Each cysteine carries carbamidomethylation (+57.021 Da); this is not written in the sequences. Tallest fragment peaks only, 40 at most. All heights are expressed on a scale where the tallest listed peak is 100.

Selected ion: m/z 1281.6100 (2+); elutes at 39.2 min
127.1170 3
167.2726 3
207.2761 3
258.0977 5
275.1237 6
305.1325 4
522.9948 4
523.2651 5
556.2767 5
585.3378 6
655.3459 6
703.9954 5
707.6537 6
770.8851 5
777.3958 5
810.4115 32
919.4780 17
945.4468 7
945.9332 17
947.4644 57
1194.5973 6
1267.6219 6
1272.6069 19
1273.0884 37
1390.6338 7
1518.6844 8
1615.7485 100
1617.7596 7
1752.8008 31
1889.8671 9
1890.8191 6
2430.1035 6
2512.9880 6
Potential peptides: {"SSQTVAVHHPQYGFSVQGEYQGR": "highly likely, 90%"}
Modifications: none
Molecular formula: C112H164N34O36
Error: +0.3 ppm
Explained intensity: 79%
Bond coverage: 7 of 22
From protein: Nectin-3 (NECTIN3, Q9NQS3)
Protein's organism: Homo sapiens
Measured neutral mass: 2561.205 Da
Residues the ladder does not order: Q3-V7, Y12-E19, Y20-R23
Peaks accounted for: y4 = 523.2651, y12 = 1390.6338, y13 = 1518.6844, y14 = 1615.7485, y15 = 1752.8008, y16 = 1889.8671, y16++ = 945.4468, y21++ = 1194.5973, b8 = 810.4115, b9 = 947.4644, b6-H2O = 556.2767, b7-H2O = 655.3459, a9 = 919.4780, prec-H2O++ = 1272.6069, prec-NH3++ = 1273.0884, internal HH = 275.1237

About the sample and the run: Sample origin: Homo sapiens. Peptides were produced with trypsin as the protease. The method of fragmentation was HCD.